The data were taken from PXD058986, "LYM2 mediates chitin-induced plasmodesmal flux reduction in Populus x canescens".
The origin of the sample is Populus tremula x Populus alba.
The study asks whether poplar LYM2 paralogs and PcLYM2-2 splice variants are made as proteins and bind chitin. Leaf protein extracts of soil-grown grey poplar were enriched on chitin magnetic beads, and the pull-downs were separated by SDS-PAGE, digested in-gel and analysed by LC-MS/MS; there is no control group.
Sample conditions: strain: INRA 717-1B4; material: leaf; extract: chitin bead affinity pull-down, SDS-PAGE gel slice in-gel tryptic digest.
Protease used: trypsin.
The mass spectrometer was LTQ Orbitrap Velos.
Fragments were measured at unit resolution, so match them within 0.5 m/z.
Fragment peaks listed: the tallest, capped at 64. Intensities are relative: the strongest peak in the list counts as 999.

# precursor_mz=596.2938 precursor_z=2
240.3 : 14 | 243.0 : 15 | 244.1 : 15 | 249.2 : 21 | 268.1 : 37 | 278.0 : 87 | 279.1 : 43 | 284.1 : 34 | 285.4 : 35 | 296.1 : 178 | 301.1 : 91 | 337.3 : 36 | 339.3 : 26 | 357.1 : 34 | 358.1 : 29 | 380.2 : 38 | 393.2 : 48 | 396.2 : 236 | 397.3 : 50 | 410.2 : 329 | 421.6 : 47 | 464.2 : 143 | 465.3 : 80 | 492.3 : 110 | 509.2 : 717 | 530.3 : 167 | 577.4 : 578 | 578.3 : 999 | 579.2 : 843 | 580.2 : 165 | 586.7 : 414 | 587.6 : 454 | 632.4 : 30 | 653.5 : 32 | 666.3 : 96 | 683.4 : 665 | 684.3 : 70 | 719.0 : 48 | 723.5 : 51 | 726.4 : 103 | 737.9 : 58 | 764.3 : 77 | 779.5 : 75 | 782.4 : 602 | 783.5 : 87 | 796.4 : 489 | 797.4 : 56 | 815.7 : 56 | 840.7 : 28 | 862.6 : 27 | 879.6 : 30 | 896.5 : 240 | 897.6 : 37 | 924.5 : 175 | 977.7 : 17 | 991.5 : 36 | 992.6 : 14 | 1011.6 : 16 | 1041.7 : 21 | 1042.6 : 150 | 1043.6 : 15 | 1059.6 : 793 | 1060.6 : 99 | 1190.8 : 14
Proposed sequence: GPLQLSWNYN
Posterior probability: 50%
Close rivals: GPIQLSWNYN - 50%
Leucine and isoleucine cannot be told apart here.
Peak labels (first sequence):
578.3	y4-H2O
1059.6	b9
509.2	b5
683.4	y5
782.4	b7
796.4	y6
587.6	prec-H2O^2
410.2	y3
896.5	b8
396.2	b4
296.1	y2
924.5	y7
1042.6	b9-NH3
492.3	b5-NH3
1060.6	b9 13C
666.3	y5-NH3
783.5	b7 13C
684.3	y5 13C
797.4	y6 13C
397.3	b4 13C
393.2	y3-NH3
897.6	b8 13C
268.1	b3
879.6	b8-NH3
1043.6	b9-NH3 13C
240.3	a3